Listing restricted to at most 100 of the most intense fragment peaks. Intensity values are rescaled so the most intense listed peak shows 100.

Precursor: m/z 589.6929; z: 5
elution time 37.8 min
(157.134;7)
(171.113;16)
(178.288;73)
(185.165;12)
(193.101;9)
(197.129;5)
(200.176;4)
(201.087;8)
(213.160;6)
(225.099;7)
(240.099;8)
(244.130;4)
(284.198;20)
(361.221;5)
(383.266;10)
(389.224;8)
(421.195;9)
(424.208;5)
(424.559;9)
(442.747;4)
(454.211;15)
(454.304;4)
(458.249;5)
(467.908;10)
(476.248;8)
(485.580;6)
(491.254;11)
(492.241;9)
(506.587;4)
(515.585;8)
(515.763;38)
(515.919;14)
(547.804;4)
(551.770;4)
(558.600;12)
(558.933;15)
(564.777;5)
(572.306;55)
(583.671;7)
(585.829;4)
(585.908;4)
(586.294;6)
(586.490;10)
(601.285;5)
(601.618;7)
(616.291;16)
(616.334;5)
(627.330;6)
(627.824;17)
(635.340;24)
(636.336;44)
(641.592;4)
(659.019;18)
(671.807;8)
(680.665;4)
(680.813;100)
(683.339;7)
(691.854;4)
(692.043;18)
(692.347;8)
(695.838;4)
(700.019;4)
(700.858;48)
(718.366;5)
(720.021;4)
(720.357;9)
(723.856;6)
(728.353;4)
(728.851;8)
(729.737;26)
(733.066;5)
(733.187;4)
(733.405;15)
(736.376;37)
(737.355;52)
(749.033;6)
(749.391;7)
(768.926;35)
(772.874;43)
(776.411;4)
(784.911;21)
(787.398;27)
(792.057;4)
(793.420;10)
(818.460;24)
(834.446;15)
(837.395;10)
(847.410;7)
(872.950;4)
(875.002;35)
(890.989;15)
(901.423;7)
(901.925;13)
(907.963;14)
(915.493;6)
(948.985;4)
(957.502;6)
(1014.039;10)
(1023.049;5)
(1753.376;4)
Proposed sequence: SHKLDHEPSAEEIAEQLDKPVDDVSR [confident, 99%]
Error: +2.4 ppm
Cleavages seen: 15 of 25
Neutral mass: 2943.428 Da
Annotated peaks:
361.22: y3
476.25: y4
787.40: y7
915.49: y8
458.25: y8++
515.76: y9++
572.31: y10++
636.34: y11++
424.56: y11+++
700.86: y12++
736.38: y13++
491.25: y13+++
700.02: y19+++
225.10: b2
718.37: b6
847.41: b7
424.21: b7++
551.77: b10++
616.29: b11++
680.81: b12++
454.21: b12+++
737.36: b13++
772.87: b14++
515.59: b14+++
837.40: b15++
558.60: b15+++
901.42: b16++
601.29: b16+++
720.02: b19+++
627.33: y11-H2O++
627.82: y11-NH3++
691.85: y12-H2O++
692.35: y12-NH3++
671.81: b12-H2O++
728.35: b13-H2O++
586.29: prec-NH3^5
197.13: internal-PV
201.09: internal-AE
244.13: internal-DK
515.92: b14+++ isotope
558.93: b15+++ isotope
586.49: prec-NH3^5 isotope
601.62: b16+++ isotope
720.36: b19+++ isotope
901.93: b16++ isotope

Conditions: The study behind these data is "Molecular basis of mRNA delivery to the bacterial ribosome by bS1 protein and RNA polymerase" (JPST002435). The sample under study is from Escherichia coli. Sample conditions: fraction: peptide SEC fraction 7. Protease for the digest: trypsin. The fragmentation method was HCD, and the measurements were made on Orbitrap Fusion Lumos.